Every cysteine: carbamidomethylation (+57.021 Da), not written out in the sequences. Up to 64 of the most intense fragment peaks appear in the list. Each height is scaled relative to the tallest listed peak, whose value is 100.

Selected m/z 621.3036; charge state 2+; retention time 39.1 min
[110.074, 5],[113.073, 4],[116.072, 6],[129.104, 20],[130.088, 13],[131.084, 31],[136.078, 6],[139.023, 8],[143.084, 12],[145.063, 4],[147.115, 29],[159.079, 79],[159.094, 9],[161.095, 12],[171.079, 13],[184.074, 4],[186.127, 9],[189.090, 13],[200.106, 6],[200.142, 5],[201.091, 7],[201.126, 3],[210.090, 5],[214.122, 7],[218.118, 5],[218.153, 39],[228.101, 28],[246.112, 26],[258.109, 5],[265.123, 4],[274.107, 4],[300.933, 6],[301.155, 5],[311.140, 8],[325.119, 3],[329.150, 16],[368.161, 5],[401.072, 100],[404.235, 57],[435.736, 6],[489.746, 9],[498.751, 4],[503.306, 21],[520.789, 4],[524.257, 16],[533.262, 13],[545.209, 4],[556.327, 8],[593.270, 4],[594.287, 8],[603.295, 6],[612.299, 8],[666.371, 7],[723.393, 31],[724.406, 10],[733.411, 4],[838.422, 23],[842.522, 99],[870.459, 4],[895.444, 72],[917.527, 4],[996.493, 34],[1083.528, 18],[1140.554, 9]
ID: TGSTGDGYVWAK (confidence 99%)
PTMs: none; Chemical formula: C55H80N14O19; Calculated mass: 1240.5724 Da; Error: +16.3 ppm; Precursor neutral mass: 1240.593 Da; Stretches of unproven order: none
Fragment ions: y1-H2O at 129.104; y1-NH3 at 130.088; a2 at 131.084; imm. Y at 136.078; int GS at 145.063; y1 at 147.115; b2 at 159.079; imm. W at 159.094; int ST-CO at 161.095; int ST-H2O at 171.079; int ST at 189.090; y2-H2O at 200.142; y2-NH3 at 201.126; a3 at 218.118; y2 at 218.153; b3-H2O at 228.101; b3 at 246.112; int TGD at 274.107; b4-H2O at 329.150; y3 at 404.235; y9-H2O²⁺ at 489.746; y9²⁺ at 498.751; y4 at 503.306; y10-H2O²⁺ at 533.262; p-H2O²⁺ at 612.299; y5 at 666.371; y6 at 723.393; y7 at 838.422; y8 at 895.444; y9 at 996.493; y10 at 1083.528; y11 at 1140.554

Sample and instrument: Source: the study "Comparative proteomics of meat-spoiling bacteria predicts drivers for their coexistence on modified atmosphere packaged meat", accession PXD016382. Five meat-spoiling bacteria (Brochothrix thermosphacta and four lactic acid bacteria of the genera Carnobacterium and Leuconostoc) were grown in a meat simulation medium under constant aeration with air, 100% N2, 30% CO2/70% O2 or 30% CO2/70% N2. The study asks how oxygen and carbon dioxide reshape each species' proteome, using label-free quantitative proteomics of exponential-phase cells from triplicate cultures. Conditions of this sample: material: bacterial cells; medium: meat simulation medium; time: exponential growth phase. The proteins had been digested by trypsin. The measurements used Q Exactive HF-X as the mass spectrometer and HCD for fragmentation.